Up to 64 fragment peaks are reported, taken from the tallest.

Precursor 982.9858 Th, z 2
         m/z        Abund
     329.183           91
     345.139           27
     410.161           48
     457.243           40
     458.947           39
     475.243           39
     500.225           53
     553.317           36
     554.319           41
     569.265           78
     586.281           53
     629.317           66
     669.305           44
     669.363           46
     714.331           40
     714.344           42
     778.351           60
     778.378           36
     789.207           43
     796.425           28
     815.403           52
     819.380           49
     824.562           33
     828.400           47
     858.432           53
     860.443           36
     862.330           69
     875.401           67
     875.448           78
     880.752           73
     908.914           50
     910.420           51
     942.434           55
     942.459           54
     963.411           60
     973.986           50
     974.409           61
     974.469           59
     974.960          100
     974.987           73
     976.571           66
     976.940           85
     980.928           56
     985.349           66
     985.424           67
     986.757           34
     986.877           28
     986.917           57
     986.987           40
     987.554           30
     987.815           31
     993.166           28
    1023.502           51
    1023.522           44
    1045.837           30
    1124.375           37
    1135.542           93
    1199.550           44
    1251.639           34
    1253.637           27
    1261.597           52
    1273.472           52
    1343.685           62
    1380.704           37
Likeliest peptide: SQLQEQVELDQNHLQR, 40%
Measured neutral mass: 1963.957 Da
Fragment matches:
b3	329.183
b4	457.243
y4	553.317
b5-NH3	569.265
b5	586.281
b6	714.344
y14++	875.448
b8	942.459
prec-H2O++	973.986
prec-NH3++	974.469
y8	1023.522
y9-NH3	1135.542
y10	1251.639

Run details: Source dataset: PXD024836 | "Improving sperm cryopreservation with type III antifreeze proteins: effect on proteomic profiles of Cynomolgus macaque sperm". Cleavage enzyme: trypsin. MS/MS acquired on timsTOF Pro.